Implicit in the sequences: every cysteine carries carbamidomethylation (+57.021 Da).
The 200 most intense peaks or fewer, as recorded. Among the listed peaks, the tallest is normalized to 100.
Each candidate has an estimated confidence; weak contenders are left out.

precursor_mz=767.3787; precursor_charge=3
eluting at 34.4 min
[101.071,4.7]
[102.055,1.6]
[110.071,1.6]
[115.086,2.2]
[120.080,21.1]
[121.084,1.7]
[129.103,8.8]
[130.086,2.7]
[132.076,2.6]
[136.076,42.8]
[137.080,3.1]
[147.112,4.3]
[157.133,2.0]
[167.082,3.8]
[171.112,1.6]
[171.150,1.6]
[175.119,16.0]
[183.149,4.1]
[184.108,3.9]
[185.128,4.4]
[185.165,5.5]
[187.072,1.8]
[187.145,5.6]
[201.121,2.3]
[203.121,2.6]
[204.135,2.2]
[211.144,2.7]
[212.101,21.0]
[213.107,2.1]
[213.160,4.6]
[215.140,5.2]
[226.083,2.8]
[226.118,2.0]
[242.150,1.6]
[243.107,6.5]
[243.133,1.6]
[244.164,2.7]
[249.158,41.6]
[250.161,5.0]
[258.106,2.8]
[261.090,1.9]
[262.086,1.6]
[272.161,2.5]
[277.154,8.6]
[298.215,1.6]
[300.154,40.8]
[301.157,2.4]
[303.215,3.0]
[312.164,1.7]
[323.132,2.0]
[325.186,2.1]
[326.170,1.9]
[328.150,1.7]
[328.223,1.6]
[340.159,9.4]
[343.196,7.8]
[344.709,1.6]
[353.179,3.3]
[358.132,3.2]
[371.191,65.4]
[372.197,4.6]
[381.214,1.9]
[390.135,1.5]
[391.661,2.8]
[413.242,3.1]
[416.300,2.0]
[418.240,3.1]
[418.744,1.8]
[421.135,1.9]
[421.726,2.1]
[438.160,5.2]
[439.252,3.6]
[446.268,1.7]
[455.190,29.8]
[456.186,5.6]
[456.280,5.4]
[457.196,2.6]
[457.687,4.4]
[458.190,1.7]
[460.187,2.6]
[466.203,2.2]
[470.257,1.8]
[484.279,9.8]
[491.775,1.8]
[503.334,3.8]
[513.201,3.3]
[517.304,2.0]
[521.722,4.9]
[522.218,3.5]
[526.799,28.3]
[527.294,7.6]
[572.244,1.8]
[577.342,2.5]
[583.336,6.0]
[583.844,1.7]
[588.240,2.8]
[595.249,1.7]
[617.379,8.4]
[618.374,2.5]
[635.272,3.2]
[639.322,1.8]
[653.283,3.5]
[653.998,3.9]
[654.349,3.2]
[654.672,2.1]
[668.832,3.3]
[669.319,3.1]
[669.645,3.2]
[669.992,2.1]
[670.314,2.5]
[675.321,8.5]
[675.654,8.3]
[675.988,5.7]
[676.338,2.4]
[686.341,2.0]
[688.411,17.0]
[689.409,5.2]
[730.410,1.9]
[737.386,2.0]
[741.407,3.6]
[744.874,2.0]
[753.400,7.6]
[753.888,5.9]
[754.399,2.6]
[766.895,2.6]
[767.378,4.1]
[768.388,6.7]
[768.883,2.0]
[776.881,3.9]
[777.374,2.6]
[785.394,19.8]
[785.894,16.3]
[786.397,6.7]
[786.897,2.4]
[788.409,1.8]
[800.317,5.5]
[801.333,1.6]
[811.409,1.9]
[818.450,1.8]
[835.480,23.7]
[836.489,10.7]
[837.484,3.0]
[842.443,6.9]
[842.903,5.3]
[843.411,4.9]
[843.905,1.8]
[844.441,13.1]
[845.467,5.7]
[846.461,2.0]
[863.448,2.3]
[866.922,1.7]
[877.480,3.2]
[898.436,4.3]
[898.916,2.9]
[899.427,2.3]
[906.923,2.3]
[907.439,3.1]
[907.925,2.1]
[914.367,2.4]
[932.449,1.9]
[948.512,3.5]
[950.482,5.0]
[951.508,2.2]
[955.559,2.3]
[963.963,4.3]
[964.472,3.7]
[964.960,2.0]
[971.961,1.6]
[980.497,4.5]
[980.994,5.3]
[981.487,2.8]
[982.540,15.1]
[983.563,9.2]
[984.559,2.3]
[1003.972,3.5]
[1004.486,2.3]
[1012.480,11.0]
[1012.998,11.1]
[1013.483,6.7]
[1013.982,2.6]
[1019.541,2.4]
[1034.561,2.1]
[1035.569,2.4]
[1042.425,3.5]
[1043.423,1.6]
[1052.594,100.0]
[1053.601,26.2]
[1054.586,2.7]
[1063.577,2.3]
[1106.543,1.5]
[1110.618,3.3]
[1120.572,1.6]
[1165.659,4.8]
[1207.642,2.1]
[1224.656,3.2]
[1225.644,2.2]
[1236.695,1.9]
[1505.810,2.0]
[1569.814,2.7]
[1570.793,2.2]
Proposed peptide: LYPNQDPTM(ox)NQFFANSLKR 99%
PTMs: oxidation on M9
Share of listed intensity explained: 34%
Residues the ladder does not order: L1-Y2, P7-T8
Assigned peaks:
136.076  imm(Y)
249.158  a2
455.190  int. PNQD
835.480  y7
120.080  imm(F)
785.394  y13++
688.411  y6
785.894  y13++ iso1
175.119  y1
982.540  y8
1012.480  y17++
836.489  y7 iso1
277.154  b2
617.379  y5
753.400  y13-CH4SO++
786.397  y13++ iso2
842.903  y14++
689.409  y6 iso1
250.161  a2 iso1
843.411  y14++ iso1
101.071  imm(Q)
898.436  y15-NH3++
963.963  y16++
767.378  prec+++
776.881  y13-NH3++
503.334  y4
964.472  y16++ iso1
1003.972  y17-NH3++
1110.618  y9
654.349  y11-CH4SO++
1224.656  y10
418.240  y7++
137.080  imm(Y) iso1
303.215  y2
1569.814  y13
460.187  int. PTM(ox)N
786.897  y13++ iso3
906.923  y15++
1207.642  y10-NH3
686.341  y11++
416.300  y3
418.744  y7++ iso1
491.775  y8++
818.450  y7-NH3
843.905  y14++ iso2
121.084  imm(F) iso1
344.709  y6++

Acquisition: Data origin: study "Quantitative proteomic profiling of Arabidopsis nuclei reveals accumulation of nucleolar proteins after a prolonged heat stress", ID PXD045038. Organism of origin: Arabidopsis thaliana. Recorded for this sample: strain: Col-0; material: seedling nuclei; time: 15-day-old seedlings; medium: MS medium with 1% sucrose; extract: nuclear protein extract. The sample was digested using trypsin. Data were collected on Q Exactive Plus.